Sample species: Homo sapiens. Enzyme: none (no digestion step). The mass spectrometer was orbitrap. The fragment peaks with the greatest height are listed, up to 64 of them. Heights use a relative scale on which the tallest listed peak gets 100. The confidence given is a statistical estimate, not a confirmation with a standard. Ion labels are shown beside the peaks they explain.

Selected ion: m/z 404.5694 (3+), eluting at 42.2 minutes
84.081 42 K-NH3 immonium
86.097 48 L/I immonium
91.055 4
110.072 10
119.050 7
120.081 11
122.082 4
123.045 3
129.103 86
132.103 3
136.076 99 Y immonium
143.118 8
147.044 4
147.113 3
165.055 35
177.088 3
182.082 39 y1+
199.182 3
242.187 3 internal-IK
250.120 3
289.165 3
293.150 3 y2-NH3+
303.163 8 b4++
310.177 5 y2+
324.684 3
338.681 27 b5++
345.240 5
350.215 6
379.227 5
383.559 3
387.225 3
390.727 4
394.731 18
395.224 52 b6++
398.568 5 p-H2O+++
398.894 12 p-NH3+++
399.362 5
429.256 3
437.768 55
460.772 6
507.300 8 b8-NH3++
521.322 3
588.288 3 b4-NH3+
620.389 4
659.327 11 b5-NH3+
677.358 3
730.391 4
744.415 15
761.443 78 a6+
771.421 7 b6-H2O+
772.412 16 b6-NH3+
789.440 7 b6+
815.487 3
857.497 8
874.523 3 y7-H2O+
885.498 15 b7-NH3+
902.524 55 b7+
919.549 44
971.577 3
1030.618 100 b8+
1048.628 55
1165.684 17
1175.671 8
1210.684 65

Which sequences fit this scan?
{"RYREAIIKY": "99%"}

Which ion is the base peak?
The ion b8+ gives the peak at m/z 1030.618; it corresponds to the first 8 residues (RYREAIIK), charge 1+.

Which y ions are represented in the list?
y1 and y2.

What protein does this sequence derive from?
ATP-binding cassette sub-family B member 6 (ABCB6, Q9NP58), residues 475 to 483.